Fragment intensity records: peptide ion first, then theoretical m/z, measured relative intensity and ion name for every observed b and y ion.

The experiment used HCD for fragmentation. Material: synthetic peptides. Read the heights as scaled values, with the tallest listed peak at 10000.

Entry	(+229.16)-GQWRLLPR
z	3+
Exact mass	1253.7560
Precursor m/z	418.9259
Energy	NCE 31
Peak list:
175.12 : 3333 <y1>
272.17 : 5557 <y2>
379.22 : 5557 <b4++>
385.26 : 4443 <y3>
415.25 : 6665 <b2>
435.76 : 3333 <b5++>
492.30 : 10000 <b6++>
498.34 : 8887 <y4>
540.83 : 2222 <b7++>
601.33 : 2222 <b3>

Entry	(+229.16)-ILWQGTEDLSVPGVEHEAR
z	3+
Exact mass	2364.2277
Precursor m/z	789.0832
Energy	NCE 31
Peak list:
175.12 : 200 <y1>
246.16 : 200 <y2>
343.25 : 200 <b1>
447.73 : 4199 <y8++>
456.34 : 800 <b2>
497.26 : 100 <y9++>
512.26 : 400 <y4>
641.30 : 700 <y5>
642.42 : 900 <b3>
770.48 : 2000 <b4>
797.39 : 600 <y7>
827.50 : 600 <b5>
894.44 : 10000 <y8>
928.55 : 500 <b6>
993.51 : 600 <y9>
1057.59 : 500 <b7>
1080.54 : 1300 <y10>
1172.61 : 2100 <b8>
1308.65 : 200 <y12>
1372.73 : 600 <b10>
1471.80 : 500 <b11>

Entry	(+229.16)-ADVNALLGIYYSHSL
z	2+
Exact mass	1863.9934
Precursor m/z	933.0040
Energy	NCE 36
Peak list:
110.07 : 8335 <imm(H)>
132.10 : 476 <y1>
219.13 : 238 <y2>
301.21 : 1428 <b1>
356.19 : 3809 <y3>
416.23 : 4524 <b2>
443.22 : 1666 <y4>
515.30 : 1666 <b3>
606.29 : 714 <y5>
629.35 : 3333 <b4>
700.38 : 7617 <b5>
769.35 : 714 <y6>
813.47 : 9521 <b6>
867.46 : 714 <b14++>
926.55 : 4524 <b7>
939.46 : 238 <y8>
983.57 : 10000 <b8>
1096.66 : 3809 <b9>
1259.72 : 1666 <b10>
1422.78 : 714 <b11>
1509.82 : 476 <b12>

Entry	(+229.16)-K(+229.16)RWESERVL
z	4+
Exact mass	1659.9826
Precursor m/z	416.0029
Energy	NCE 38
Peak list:
132.10 : 3750 <y1>
231.17 : 1250 <y2>
248.51 : 2812 <b2+++>
294.22 : 2708 <b1++>
353.56 : 3230 <b4+++>
372.27 : 2084 <b2++>
382.57 : 1666 <b5+++>
387.27 : 3958 <y3>
425.58 : 6147 <b6+++>
477.61 : 625 <b7+++>
516.31 : 3958 <y4>
537.79 : 625 <y8++>
603.35 : 10000 <y5>
637.87 : 4062 <b6++>
732.39 : 3333 <y6>
918.47 : 1562 <y7>

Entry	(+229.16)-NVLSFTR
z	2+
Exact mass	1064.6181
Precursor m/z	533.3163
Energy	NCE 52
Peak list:
175.12 : 6602 <y1>
276.17 : 800 <y2>
344.21 : 10000 <b1>
423.24 : 400 <y3>
443.28 : 7100 <b2>
510.27 : 500 <y4>
556.37 : 2700 <b3>
623.35 : 200 <y5>
643.40 : 900 <b4>
722.42 : 200 <y6>

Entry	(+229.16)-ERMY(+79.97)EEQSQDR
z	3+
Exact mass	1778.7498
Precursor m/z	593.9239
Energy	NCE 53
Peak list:
175.12 : 10000 <y1>
258.16 : 2600 <b2++>
290.15 : 1100 <y2>
323.68 : 500 <b3++>
359.21 : 2500 <b1>
418.20 : 700 <y3>
445.20 : 1300 <b4++>
505.24 : 1700 <y4>
509.72 : 800 <b5++>
515.31 : 400 <b2>
574.24 : 900 <b6++>
633.30 : 600 <y5>
762.34 : 600 <y6>
891.38 : 400 <y7>

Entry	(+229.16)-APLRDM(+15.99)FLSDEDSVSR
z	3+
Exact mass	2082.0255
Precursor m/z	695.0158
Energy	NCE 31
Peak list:
175.12 : 3333 <y1>
301.21 : 3333 <b1>
391.74 : 3333 <b5++>
448.25 : 10000 <y4>
692.32 : 5000 <y6>
696.36 : 5000 <b10++>
818.40 : 8335 <b12++>
861.91 : 1666 <b13++>
891.92 : 1666 <y15++>
894.38 : 5000 <y8>

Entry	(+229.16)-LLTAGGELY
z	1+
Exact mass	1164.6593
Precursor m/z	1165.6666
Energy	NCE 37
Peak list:
295.17 : 200 <y2>
343.25 : 10000 <b1>
456.34 : 7598 <b2>
557.39 : 6299 <b3>
628.42 : 2500 <b4>
685.44 : 2000 <b5>
742.47 : 2200 <b6>
871.51 : 3401 <b7>
984.59 : 600 <b8>

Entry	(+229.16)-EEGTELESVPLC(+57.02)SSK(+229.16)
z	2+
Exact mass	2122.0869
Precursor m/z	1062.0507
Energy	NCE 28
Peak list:
359.21 : 1200 <b1>
376.28 : 1801 <y1>
463.31 : 400 <y2>
488.26 : 1300 <b2>
550.34 : 900 <y3>
646.32 : 600 <b4>
710.37 : 900 <y4>
775.37 : 1500 <b5>
888.45 : 1300 <b6>
920.51 : 10000 <y6>
1017.49 : 1899 <b7>
1019.58 : 800 <y7>
1104.53 : 1899 <b8>
1106.61 : 1899 <y8>
1203.59 : 4099 <b9>
1235.65 : 900 <y9>
1348.73 : 900 <y10>

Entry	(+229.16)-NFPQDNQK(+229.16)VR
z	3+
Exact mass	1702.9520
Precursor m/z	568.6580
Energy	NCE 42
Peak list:
175.12 : 5400 <y1>
274.19 : 700 <y2>
344.21 : 8501 <b1>
380.26 : 400 <y4++>
437.28 : 9102 <y5++>
491.28 : 10000 <b2>
494.79 : 400 <y6++>
558.82 : 400 <y7++>
588.33 : 300 <b3>
607.35 : 4199 <y8++>
631.45 : 200 <y3>
680.88 : 1600 <y9++>
715.89 : 600 <b8++>
765.43 : 1000 <b9++>
831.42 : 2000 <b5>
873.55 : 600 <y5>
945.46 : 300 <b6>
988.57 : 400 <y6>
1073.52 : 200 <b7>
1116.63 : 200 <y7>
1213.69 : 1000 <y8>

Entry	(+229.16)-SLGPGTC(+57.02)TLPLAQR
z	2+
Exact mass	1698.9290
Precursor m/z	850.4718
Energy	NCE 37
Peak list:
175.12 : 4700 <y1>
303.18 : 900 <y2>
317.20 : 10000 <b1>
374.21 : 1100 <y3>
430.29 : 5601 <b2>
487.30 : 5601 <y4>
584.36 : 5200 <b4>
607.32 : 500 <y11++>
641.38 : 1100 <b5>
697.44 : 1500 <y6>
742.43 : 1400 <b6>
798.48 : 1200 <y7>
902.46 : 1300 <b7>
958.51 : 1500 <y8>
1003.51 : 2800 <b8>
1059.56 : 800 <y9>
1116.58 : 3601 <y10>
1213.64 : 3501 <b10>
1270.66 : 4900 <y12>
1326.73 : 400 <b11>
1383.74 : 1700 <y13>
1397.77 : 200 <b12>

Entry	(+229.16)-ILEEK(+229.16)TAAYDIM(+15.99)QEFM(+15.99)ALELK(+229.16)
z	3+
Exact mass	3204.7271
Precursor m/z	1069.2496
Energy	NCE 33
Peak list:
343.25 : 1500 <b1>
376.28 : 4834 <y1>
456.34 : 833 <b2>
489.36 : 3667 <y2>
536.34 : 667 <b5++>
585.38 : 833 <b3>
586.87 : 667 <b6++>
618.40 : 3833 <y3>
622.39 : 1833 <b7++>
657.91 : 2500 <b8++>
714.42 : 667 <b4>
731.49 : 2834 <y4>
739.44 : 1166 <b9++>
796.95 : 10000 <b10++>
802.52 : 3167 <y5>
853.49 : 4333 <b11++>
927.01 : 2167 <b12++>
949.56 : 1333 <y6>
991.04 : 1833 <b13++>
1055.56 : 3833 <b14++>
1096.63 : 1500 <y7>
1129.09 : 1333 <b15++>
1202.61 : 667 <b16++>
1225.67 : 667 <y8>
1238.13 : 667 <b17++>
1243.77 : 500 <b7>
1353.73 : 333 <y9>
1592.89 : 667 <b10>